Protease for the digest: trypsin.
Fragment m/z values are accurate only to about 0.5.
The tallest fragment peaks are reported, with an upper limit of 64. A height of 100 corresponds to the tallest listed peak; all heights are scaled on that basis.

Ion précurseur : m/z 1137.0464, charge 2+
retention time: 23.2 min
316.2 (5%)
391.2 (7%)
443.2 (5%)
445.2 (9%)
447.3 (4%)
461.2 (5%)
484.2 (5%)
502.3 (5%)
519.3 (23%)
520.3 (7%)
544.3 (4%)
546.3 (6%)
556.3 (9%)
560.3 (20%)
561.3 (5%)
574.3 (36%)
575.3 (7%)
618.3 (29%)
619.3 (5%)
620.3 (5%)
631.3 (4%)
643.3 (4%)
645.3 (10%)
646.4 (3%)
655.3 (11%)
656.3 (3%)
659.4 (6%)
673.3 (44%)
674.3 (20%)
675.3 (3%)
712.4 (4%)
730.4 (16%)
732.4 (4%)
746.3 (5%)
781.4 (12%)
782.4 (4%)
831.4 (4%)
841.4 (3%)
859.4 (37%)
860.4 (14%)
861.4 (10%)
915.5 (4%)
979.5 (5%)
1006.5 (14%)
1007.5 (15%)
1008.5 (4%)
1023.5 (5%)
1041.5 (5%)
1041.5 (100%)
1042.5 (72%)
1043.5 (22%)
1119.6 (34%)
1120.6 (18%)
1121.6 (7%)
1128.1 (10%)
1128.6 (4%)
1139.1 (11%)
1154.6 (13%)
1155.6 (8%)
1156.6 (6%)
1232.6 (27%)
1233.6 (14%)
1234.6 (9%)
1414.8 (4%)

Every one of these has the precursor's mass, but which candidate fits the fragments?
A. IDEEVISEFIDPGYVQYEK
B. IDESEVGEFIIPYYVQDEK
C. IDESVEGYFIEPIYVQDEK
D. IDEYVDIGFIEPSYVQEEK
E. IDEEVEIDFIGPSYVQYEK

The answer is B, IDESEVGEFIIPYYVQDEK. Count of matched b and y ions: 1 for A, 15 for B, 11 for C, 2 for D and 0 for E.

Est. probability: 0.99
Assigned peaks:
* 391.2 = y3
* 445.2 = b4
* 502.3 = y4-NH3
* 519.3 = y4
* 520.3 = y4 13C
* 546.3 = a5
* 556.3 = b5-H2O
* 574.3 = b5
* 575.3 = b5 13C
* 618.3 = y5
* 619.3 = y5 13C
* 645.3 = a6
* 655.3 = b6-H2O
* 673.3 = b6
* 674.3 = b6 13C
* 712.4 = b7-H2O
* 730.4 = b7
* 781.4 = y6
* 782.4 = y6 13C
* 831.4 = a8
* 841.4 = b8-H2O
* 859.4 = b8
* 860.4 = b8 13C
* 1006.5 = b9
* 1023.5 = y8-H2O
* 1041.5 = y8
* 1042.5 = y8 13C
* 1119.6 = b10
* 1120.6 = b10 13C
* 1128.1 = p-H2O²⁺
* 1154.6 = y9
* 1155.6 = y9 13C
* 1232.6 = b11
* 1233.6 = b11 13C
* 1414.8 = y11